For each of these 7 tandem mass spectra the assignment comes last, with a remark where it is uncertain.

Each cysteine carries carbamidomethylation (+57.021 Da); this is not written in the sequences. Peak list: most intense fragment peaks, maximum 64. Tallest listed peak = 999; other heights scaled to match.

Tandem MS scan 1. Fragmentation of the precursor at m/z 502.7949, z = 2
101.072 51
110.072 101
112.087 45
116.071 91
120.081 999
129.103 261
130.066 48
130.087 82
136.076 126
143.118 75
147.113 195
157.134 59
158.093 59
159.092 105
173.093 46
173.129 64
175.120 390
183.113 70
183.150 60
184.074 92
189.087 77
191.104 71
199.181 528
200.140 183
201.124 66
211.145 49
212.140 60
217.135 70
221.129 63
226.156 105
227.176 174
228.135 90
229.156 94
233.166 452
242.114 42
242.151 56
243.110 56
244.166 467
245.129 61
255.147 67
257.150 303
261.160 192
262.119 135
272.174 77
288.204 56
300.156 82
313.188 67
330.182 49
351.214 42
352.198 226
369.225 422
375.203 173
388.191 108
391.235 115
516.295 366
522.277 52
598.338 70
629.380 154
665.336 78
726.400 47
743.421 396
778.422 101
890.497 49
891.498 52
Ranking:
1. LLIE(me)MFPK (probable, 90%)
Identified fragments:
101.072 51 unassigned
110.072 101 unassigned
112.087 45 unassigned
116.071 91 unassigned
120.081 999 Imm-F
129.103 261 y1-18
130.066 48 unassigned
130.087 82 y1-17
136.076 126 unassigned
143.118 75 unassigned
147.113 195 y1
157.134 59 unassigned
158.093 59 unassigned
159.092 105 unassigned
173.093 46 unassigned
173.129 64 unassigned
175.120 390 unassigned
183.113 70 unassigned
183.150 60 unassigned
184.074 92 unassigned
189.087 77 unassigned
191.104 71 unassigned
199.181 528 a2
200.140 183 unassigned
201.124 66 unassigned
211.145 49 unassigned
212.140 60 unassigned
217.135 70 unassigned
221.129 63 unassigned
226.156 105 y2-18
227.176 174 b2
228.135 90 unassigned
229.156 94 unassigned
233.166 452 unassigned
242.114 42 unassigned
242.151 56 unassigned
243.110 56 unassigned
244.166 467 y2
245.129 61 unassigned
255.147 67 unassigned
257.150 303 unassigned
261.160 192 unassigned
262.119 135 unassigned
272.174 77 unassigned
288.204 56 unassigned
300.156 82 unassigned
313.188 67 unassigned
330.182 49 unassigned
351.214 42 unassigned
352.198 226 unassigned
369.225 422 unassigned
375.203 173 unassigned
388.191 108 int. IE(me)M
391.235 115 y3
516.295 366 unassigned
522.277 52 y4
598.338 70 unassigned
629.380 154 unassigned
665.336 78 y5
726.400 47 unassigned
743.421 396 b6-18
778.422 101 y6
890.497 49 unassigned
891.498 52 y7
Further peaks fit a co-eluting peptide: LFNLFPPR (2+), giving 175.12 (y1), 261.16 (b2), 272.17 (y2), 369.23 (y3), 375.20 (b3), 516.30 (y4), 629.38 (y5)

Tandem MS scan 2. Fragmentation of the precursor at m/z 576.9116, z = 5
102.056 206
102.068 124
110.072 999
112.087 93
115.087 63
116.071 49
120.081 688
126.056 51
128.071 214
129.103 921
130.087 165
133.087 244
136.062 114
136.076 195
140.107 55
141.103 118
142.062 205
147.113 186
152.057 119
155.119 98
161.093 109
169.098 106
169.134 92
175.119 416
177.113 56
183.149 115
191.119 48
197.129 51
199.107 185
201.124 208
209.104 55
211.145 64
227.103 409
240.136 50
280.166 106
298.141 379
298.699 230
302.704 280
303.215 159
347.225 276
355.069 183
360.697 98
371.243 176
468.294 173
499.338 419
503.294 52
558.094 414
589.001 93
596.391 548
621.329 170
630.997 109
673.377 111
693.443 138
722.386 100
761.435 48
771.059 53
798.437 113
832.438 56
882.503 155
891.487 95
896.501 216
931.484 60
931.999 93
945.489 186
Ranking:
1. LQSRPSYIAKPRES(ph)PVPEAPPPVRK picked at isotope +1 (uncertain, 60%)
2. LQS(ph)RPSYIAKPRESPVPEAPPPVRK picked at isotope +1 (outside chance, 15%)
3. LQSRPS(ph)YIAKPRESPVPEAPPPVRK picked at isotope +1 (outside chance, 10%)
Identified fragments for the first candidate:
102.056 206 Imm-E
102.068 124 unassigned
110.072 999 unassigned
112.087 93 Imm-R-17
115.087 63 unassigned
116.071 49 unassigned
120.081 688 unassigned
126.056 51 unassigned
128.071 214 unassigned
129.103 921 y1-18
130.087 165 y1-17
133.087 244 unassigned
136.062 114 unassigned
136.076 195 Imm-Y
140.107 55 unassigned
141.103 118 unassigned
142.062 205 unassigned
147.113 186 y1
152.057 119 unassigned
155.119 98 unassigned
161.093 109 unassigned
169.098 106 unassigned
169.134 92 unassigned
175.119 416 unassigned
177.113 56 unassigned
183.149 115 unassigned
191.119 48 unassigned
197.129 51 unassigned
199.107 185 unassigned
201.124 208 unassigned
209.104 55 unassigned
211.145 64 unassigned
227.103 409 unassigned
240.136 50 unassigned
280.166 106 unassigned
298.141 379 int. PEA
298.699 230 y5(2+)
302.704 280 unassigned
303.215 159 y2
347.225 276 y6(2+)
355.069 183 unassigned
360.697 98 unassigned
371.243 176 unassigned
468.294 173 unassigned
499.338 419 y4
503.294 52 unassigned
558.094 414 unassigned
589.001 93 unassigned
596.391 548 y5
621.329 170 unassigned
630.997 109 unassigned
673.377 111 unassigned
693.443 138 y6
722.386 100 unassigned
761.435 48 unassigned
771.059 53 unassigned
798.437 113 b14-98(2+)
832.438 56 b7
882.503 155 unassigned
891.487 95 unassigned
896.501 216 b16-98(2+)
931.484 60 unassigned
931.999 93 unassigned
945.489 186 b16(2+)

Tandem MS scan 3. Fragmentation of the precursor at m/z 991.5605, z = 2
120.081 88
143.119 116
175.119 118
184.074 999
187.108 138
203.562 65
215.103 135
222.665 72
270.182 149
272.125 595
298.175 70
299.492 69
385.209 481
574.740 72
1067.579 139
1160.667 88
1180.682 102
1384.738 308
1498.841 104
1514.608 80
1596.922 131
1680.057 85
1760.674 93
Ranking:
1. DVGIVLGFLSEVFFGIIR picked at isotope +1 (probable, 90%)
Identified fragments:
120.081 88 Imm-F
143.119 116 unassigned
175.119 118 y1
184.074 999 unassigned
187.108 138 a2
203.562 65 unassigned
215.103 135 b2
222.665 72 unassigned
270.182 149 int. VGI
272.125 595 b3
298.175 70 unassigned
299.492 69 unassigned
385.209 481 b4
574.740 72 unassigned
1067.579 139 y9
1160.667 88 unassigned
1180.682 102 y10
1384.738 308 unassigned
1498.841 104 unassigned
1514.608 80 unassigned
1596.922 131 y14
1680.057 85 unassigned
1760.674 93 unassigned

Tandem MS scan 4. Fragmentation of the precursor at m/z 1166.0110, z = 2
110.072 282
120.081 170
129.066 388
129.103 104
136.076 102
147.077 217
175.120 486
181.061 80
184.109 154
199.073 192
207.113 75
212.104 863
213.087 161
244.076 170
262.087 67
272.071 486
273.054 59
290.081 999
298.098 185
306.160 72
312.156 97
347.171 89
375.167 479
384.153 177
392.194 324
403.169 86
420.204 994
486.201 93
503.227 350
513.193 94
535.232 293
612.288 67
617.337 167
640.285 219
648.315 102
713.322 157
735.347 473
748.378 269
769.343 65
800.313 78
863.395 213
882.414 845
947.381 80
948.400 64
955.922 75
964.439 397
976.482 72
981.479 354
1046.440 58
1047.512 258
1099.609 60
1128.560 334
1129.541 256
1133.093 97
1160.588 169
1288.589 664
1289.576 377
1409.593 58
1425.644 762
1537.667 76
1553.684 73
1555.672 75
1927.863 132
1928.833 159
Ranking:
1. ECIPNYQHCFVFSIDNMR picked at isotope +1 (secure, 99%)
Identified fragments:
110.072 282 Imm-H
120.081 170 Imm-F
129.066 388 unassigned
129.103 104 unassigned
136.076 102 Imm-Y
147.077 217 unassigned
175.120 486 y1
181.061 80 unassigned
184.109 154 int. PN-28
199.073 192 unassigned
207.113 75 unassigned
212.104 863 int. PN
213.087 161 unassigned
244.076 170 unassigned
262.087 67 a2
272.071 486 b2-18
273.054 59 unassigned
290.081 999 b2
298.098 185 int. HC
306.160 72 y2
312.156 97 unassigned
347.171 89 unassigned
375.167 479 a3
384.153 177 unassigned
392.194 324 unassigned
403.169 86 b3
420.204 994 y3
486.201 93 unassigned
503.227 350 int. PNYQ
513.193 94 unassigned
535.232 293 y4
612.288 67 unassigned
617.337 167 unassigned
640.285 219 int. PNYQH
648.315 102 y5
713.322 157 y11(2+)
735.347 473 y6
748.378 269 unassigned
769.343 65 unassigned
800.313 78 int. PNYQHC
863.395 213 unassigned
882.414 845 y7
947.381 80 unassigned
948.400 64 unassigned
955.922 75 b15(2+)
964.439 397 y15(2+)
976.482 72 unassigned
981.479 354 y8
1046.440 58 unassigned
1047.512 258 unassigned
1099.609 60 unassigned
1128.560 334 y9
1129.541 256 unassigned
1133.093 97 unassigned
1160.588 169 unassigned
1288.589 664 y10
1289.576 377 unassigned
1409.593 58 unassigned
1425.644 762 y11
1537.667 76 unassigned
1553.684 73 y12
1555.672 75 unassigned
1927.863 132 y15
1928.833 159 unassigned

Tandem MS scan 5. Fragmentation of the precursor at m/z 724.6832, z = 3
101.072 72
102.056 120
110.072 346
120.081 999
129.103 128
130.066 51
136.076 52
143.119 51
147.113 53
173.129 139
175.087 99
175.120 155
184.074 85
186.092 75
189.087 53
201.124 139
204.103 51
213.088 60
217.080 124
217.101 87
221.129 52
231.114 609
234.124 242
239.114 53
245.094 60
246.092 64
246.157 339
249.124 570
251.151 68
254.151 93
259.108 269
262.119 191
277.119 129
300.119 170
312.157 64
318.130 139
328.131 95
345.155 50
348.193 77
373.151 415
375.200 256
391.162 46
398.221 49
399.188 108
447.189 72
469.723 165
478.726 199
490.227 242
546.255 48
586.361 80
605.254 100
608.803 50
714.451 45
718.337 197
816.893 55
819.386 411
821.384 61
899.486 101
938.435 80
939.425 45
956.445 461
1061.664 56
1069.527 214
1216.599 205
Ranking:
1. EFNFSETVFLHTLDDEAR picked at isotope +2 (secure, 99%)
Identified fragments:
101.072 72 unassigned
102.056 120 a1
110.072 346 Imm-H
120.081 999 Imm-F
129.103 128 unassigned
130.066 51 unassigned
136.076 52 unassigned
143.119 51 unassigned
147.113 53 unassigned
173.129 139 int. TV-28
175.087 99 unassigned
175.120 155 y1
184.074 85 unassigned
186.092 75 unassigned
189.087 53 unassigned
201.124 139 int. TV
204.103 51 unassigned
213.088 60 unassigned
217.080 124 unassigned
217.101 87 unassigned
221.129 52 unassigned
231.114 609 unassigned
234.124 242 int. FN-28
239.114 53 int. HT
245.094 60 unassigned
246.092 64 unassigned
246.157 339 y2
249.124 570 a2
251.151 68 int. LH
254.151 93 unassigned
259.108 269 b2-18
262.119 191 int. FN
277.119 129 b2
300.119 170 int. SET-18
312.157 64 unassigned
318.130 139 int. SET
328.131 95 unassigned
345.155 50 unassigned
348.193 77 int. TVF
373.151 415 b3-18
375.200 256 y3
391.162 46 b3
398.221 49 int. FLH
399.188 108 unassigned
447.189 72 unassigned
469.723 165 y8-18(2+)
478.726 199 y8(2+)
490.227 242 y4
546.255 48 unassigned
586.361 80 unassigned
605.254 100 y5
608.803 50 y10(2+)
714.451 45 unassigned
718.337 197 y6
816.893 55 y14(2+)
819.386 411 y7
821.384 61 unassigned
899.486 101 unassigned
938.435 80 y8-18
939.425 45 y8-17
956.445 461 y8
1061.664 56 unassigned
1069.527 214 y9
1216.599 205 y10

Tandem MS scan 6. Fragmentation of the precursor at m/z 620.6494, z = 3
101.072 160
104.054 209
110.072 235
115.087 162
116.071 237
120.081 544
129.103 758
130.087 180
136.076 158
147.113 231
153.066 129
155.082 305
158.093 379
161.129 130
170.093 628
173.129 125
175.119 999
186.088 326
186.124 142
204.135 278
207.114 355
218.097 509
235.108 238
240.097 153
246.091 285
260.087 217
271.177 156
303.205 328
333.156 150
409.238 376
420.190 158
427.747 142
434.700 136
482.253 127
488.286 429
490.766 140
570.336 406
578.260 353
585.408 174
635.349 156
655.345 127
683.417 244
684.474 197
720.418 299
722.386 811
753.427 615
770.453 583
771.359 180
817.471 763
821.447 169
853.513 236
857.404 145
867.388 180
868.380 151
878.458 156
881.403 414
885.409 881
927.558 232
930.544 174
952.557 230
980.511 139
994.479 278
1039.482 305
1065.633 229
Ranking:
1. E(me)NVREENPGVSFGQVGK (uncertain, 55%)
2. ENVREE(me)NPGVSFGQVGK (outside chance, 10%)
3. ENVRE(me)ENPGVSFGQVGK (outside chance, 10%)
4. ENVR(me)EENPGVSFGQVGK (outside chance, 10%)
Identified fragments for the first candidate:
101.072 160 Imm-Q
104.054 209 unassigned
110.072 235 unassigned
115.087 162 unassigned
116.071 237 a1
120.081 544 Imm-F
129.103 758 y1-18
130.087 180 y1-17
136.076 158 unassigned
147.113 231 y1
153.066 129 unassigned
155.082 305 unassigned
158.093 379 unassigned
161.129 130 unassigned
170.093 628 unassigned
173.129 125 unassigned
175.119 999 unassigned
186.088 326 unassigned
186.124 142 y2-18
204.135 278 y2
207.114 355 unassigned
218.097 509 unassigned
235.108 238 unassigned
240.097 153 b2-18
246.091 285 unassigned
260.087 217 unassigned
271.177 156 unassigned
303.205 328 y3
333.156 150 int. FGQ
409.238 376 unassigned
420.190 158 int. SFGQ
427.747 142 unassigned
434.700 136 b7-17(2+)
482.253 127 unassigned
488.286 429 y5
490.766 140 unassigned
570.336 406 unassigned
578.260 353 unassigned
585.408 174 unassigned
635.349 156 y6
655.345 127 unassigned
683.417 244 unassigned
684.474 197 unassigned
720.418 299 unassigned
722.386 811 y7
753.427 615 unassigned
770.453 583 unassigned
771.359 180 b6
817.471 763 unassigned
821.447 169 y8
853.513 236 unassigned
857.404 145 b16(2+)
867.388 180 b7-18
868.380 151 b7-17
878.458 156 y9
881.403 414 unassigned
885.409 881 b7
927.558 232 unassigned
930.544 174 unassigned
952.557 230 unassigned
980.511 139 unassigned
994.479 278 unassigned
1039.482 305 b9
1065.633 229 unassigned

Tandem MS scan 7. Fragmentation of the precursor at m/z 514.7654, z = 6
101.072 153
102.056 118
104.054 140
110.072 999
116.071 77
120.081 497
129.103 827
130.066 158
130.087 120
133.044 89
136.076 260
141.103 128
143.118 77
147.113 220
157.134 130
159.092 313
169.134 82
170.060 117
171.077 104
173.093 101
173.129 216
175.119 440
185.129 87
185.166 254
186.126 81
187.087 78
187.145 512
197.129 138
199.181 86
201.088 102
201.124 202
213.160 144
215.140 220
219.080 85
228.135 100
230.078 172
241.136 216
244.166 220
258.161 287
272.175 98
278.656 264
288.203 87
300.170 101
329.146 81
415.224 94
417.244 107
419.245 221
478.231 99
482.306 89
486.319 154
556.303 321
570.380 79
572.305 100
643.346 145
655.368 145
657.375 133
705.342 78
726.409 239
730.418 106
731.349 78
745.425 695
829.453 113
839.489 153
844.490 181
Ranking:
1. IKTDGGALTIGTHN(deam)GHFHADEALAVHMLR (uncertain, 60%)
2. IKTDGGALTIGTHNGHFHADEALAVHMLR picked at isotope +1 (outside chance, 25%)
Identified fragments for the first candidate:
101.072 153 unassigned
102.056 118 Imm-E
104.054 140 Imm-M
110.072 999 Imm-H
116.071 77 unassigned
120.081 497 Imm-F
129.103 827 unassigned
130.066 158 unassigned
130.087 120 unassigned
133.044 89 unassigned
136.076 260 unassigned
141.103 128 unassigned
143.118 77 unassigned
147.113 220 unassigned
157.134 130 unassigned
159.092 313 unassigned
169.134 82 unassigned
170.060 117 unassigned
171.077 104 unassigned
173.093 101 unassigned
173.129 216 unassigned
175.119 440 y1
185.129 87 unassigned
185.166 254 unassigned
186.126 81 unassigned
187.087 78 unassigned
187.145 512 unassigned
197.129 138 unassigned
199.181 86 unassigned
201.088 102 unassigned
201.124 202 unassigned
213.160 144 unassigned
215.140 220 unassigned
219.080 85 unassigned
228.135 100 unassigned
230.078 172 int. DGG
241.136 216 unassigned
244.166 220 unassigned
258.161 287 unassigned
272.175 98 unassigned
278.656 264 y4(2+)
288.203 87 y2
300.170 101 unassigned
329.146 81 unassigned
415.224 94 unassigned
417.244 107 unassigned
419.245 221 y3
478.231 99 unassigned
482.306 89 unassigned
486.319 154 unassigned
556.303 321 y4
570.380 79 unassigned
572.305 100 b6
643.346 145 b7
655.368 145 y5
657.375 133 unassigned
705.342 78 y19(3+)
726.409 239 y6
730.418 106 unassigned
731.349 78 unassigned
745.425 695 unassigned
829.453 113 unassigned
839.489 153 y7
844.490 181 unassigned

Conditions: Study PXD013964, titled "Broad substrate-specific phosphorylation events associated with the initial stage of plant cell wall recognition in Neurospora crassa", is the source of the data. The sample analysed here came from Neurospora crassa. Cleaved with trypsin. Measurements were performed with Q Exactive as the instrument.